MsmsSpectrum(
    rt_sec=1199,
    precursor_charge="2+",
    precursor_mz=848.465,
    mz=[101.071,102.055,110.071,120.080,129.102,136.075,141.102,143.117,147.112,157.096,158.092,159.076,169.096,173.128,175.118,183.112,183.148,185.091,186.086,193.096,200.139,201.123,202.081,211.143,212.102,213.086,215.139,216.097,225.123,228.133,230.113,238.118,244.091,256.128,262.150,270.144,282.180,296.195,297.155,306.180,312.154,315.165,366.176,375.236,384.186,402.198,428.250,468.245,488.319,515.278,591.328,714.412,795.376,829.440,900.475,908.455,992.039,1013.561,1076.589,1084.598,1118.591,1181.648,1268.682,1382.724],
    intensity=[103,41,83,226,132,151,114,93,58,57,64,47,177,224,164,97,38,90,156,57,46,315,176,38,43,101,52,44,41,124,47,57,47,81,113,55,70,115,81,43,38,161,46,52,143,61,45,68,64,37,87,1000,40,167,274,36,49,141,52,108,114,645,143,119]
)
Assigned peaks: 175.12: y(1) +R | 262.15: y(2) +S | 375.24: y(3) +I | 488.32: y(4) +L | 714.41: y(6) +PE | 829.44: y(7) +D | 900.48: y(8) +A | 1013.56: y(9) +L | 1084.60: y(10) +A | 1181.65: y(11) +P | 591.33: y(11) 2+ | 1268.68: y(12) +S | 1382.72: y(13) +N | 201.12: b(2) +IS | 428.25: b(4) +IN | 515.28: b(5) +S | 158.09: y(1)-NH3 | 183.11: b(2)-H2O | 296.20: b(3)-H2O | 173.13: a(2) | 141.10: PA-CO internal | 157.10: SP-CO internal | 169.10: PA internal | 185.09: SP internal | 200.14: IN-CO internal | 202.08: NS internal | 213.09: DP internal | 228.13: IN internal | 238.12: SPA-H2O internal | 256.13: SPA internal | 282.18: PAL internal | 297.16: SIN-H2O internal | 315.17: SIN internal | 402.20: SINS internal | 468.25: PALAD internal | 102.06: immonium E
Assignment: ISINSPALADPELISR - almost certain
PTMs: none; Theoretical neutral mass: 1694.9203 Da; Measured neutral mass: 1694.915 Da; Residues whose order the peaks leave open: I1-S2, P11-E12

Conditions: Protein digestion was performed with trypsin. Mass spectrometer: Q Exactive HF. Fragmentation method: HCD.